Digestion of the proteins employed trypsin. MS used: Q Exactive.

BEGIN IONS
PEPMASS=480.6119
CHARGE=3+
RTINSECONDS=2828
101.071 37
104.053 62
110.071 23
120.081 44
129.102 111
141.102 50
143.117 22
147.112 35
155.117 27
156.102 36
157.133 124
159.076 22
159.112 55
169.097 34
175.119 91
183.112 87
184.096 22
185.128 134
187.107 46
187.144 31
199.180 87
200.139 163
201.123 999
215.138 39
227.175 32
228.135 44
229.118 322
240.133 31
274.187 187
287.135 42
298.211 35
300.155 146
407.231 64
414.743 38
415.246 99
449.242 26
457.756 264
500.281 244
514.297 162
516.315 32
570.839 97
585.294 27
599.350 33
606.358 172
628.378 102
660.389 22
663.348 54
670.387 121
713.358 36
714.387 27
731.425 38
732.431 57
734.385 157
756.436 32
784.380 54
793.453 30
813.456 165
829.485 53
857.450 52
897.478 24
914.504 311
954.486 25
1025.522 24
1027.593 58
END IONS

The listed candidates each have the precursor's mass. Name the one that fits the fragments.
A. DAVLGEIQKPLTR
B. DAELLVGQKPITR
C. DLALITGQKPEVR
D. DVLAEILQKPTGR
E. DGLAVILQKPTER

Pick C, DLALITGQKPEVR.

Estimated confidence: confident
Fragment assignments: 201.123 [a2]; 229.118 [b2]; 914.504 [y8]; 457.756 [y8 2+]; 500.281 [y4]; 274.187 [y2]; 606.358 [y11 2+]; 813.456 [y7]; 514.297 [y9 2+]; 300.155 [b3]; 185.128 [int(LA)]; 157.133 [int(LA-CO)]; 628.378 [y5]; 570.839 [y10 2+]; 175.119 [y1]; 199.180 [int(LI-CO)]; 407.231 [y7 2+]; 1027.593 [y9]; 287.135 [int(TGQ)]; 215.138 [int(IT)]; 101.071 [immonium Q]; 298.211 [int(LAL)]; 756.436 [y6]; 227.175 [int(LI)]; 187.144 [int(IT-CO)]; 449.242 [y8-NH3 2+]; 897.478 [y8-NH3]; 159.076 [int(TG)]